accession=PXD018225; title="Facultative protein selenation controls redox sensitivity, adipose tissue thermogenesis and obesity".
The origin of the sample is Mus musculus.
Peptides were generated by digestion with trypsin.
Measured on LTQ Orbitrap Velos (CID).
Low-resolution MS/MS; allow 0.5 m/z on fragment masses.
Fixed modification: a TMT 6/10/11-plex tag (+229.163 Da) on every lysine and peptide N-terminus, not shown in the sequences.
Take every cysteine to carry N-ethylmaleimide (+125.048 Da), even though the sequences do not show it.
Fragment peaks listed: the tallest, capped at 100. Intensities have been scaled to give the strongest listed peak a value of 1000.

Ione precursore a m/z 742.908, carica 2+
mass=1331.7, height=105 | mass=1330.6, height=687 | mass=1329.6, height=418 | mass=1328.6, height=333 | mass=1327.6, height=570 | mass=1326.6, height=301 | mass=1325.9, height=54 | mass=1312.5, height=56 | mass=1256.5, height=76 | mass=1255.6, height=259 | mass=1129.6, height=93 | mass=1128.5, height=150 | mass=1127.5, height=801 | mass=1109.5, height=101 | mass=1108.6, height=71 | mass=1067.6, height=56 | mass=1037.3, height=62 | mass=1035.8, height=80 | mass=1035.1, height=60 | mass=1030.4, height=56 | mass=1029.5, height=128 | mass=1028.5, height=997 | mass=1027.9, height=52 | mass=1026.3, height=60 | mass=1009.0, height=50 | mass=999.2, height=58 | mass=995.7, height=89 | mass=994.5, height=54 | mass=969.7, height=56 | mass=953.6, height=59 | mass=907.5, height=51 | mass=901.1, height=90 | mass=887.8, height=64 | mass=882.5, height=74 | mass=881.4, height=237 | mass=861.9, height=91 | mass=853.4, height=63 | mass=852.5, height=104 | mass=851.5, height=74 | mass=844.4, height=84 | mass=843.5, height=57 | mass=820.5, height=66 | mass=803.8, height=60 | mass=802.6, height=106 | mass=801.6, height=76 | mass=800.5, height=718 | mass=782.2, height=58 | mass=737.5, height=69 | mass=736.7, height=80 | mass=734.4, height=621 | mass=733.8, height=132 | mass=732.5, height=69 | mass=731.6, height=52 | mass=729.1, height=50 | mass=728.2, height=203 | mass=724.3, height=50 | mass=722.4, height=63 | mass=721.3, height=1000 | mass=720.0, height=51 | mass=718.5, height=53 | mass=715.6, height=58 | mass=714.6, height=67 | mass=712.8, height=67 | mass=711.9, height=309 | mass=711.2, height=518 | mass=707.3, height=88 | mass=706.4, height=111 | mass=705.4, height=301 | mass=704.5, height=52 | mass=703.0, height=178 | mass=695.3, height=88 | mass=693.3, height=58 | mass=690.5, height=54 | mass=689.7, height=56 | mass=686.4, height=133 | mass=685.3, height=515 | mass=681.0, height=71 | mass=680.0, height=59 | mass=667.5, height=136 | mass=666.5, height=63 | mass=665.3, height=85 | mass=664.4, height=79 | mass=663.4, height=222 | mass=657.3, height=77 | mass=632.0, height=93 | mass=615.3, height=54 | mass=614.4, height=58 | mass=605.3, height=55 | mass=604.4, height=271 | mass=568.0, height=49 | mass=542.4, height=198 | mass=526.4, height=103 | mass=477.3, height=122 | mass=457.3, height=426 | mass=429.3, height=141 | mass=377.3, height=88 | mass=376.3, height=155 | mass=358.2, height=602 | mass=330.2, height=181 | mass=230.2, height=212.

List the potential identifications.
QVCPVCK (0.99)

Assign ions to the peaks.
{"1028.5": "y5", "1127.5": "y6", "800.5": "y4", "358.2": "b1", "685.3": "b3", "457.3": "b2", "604.4": "y2", "881.4": "b5", "330.2": "a1", "376.3": "y1", "1128.5": "y6+i", "429.3": "a2", "733.8": "parent-H2O(2+)", "1029.5": "y5+i", "1109.5": "b6", "657.3": "a3", "801.6": "y4+i", "882.5": "b5+i", "605.3": "y2+i"}

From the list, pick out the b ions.
b1, b2, b3, b5 and b6.

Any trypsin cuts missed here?
Zero.

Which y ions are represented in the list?
y1, y2, y4, y5 and y6.